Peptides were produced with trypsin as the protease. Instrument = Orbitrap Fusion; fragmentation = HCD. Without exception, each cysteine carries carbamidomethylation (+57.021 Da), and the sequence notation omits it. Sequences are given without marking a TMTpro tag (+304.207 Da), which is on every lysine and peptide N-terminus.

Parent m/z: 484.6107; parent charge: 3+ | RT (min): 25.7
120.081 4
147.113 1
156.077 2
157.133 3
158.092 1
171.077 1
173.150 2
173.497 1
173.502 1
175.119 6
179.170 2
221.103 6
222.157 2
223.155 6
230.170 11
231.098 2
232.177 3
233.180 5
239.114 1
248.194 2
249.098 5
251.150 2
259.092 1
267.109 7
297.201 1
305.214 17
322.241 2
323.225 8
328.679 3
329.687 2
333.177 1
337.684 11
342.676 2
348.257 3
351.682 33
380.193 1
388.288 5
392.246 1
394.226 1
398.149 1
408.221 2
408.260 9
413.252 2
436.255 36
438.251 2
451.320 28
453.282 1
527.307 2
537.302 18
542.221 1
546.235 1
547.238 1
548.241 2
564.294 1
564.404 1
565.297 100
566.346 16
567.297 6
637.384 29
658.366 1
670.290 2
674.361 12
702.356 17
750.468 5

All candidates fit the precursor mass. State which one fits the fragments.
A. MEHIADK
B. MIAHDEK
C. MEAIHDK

A. Counting the matched b and y ions gives 9 for A, 2 for B and 4 for C.

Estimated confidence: 0.99
Annotated peaks:
internal-HI-CO	223.155
internal-EH-CO	239.114
internal-EH-H2O	249.098
internal-HI	251.150
internal-EH	267.109
tag ion	305.214
b3-H2O^2+	342.676
b3^2+	351.682
internal-EHI	380.193
b4^2+	408.221
a1	408.260
b1	436.255
y1	451.320
a2	537.302
b2	565.297
y2	566.346
y3	637.384
a3	674.361
b3	702.356
y4	750.468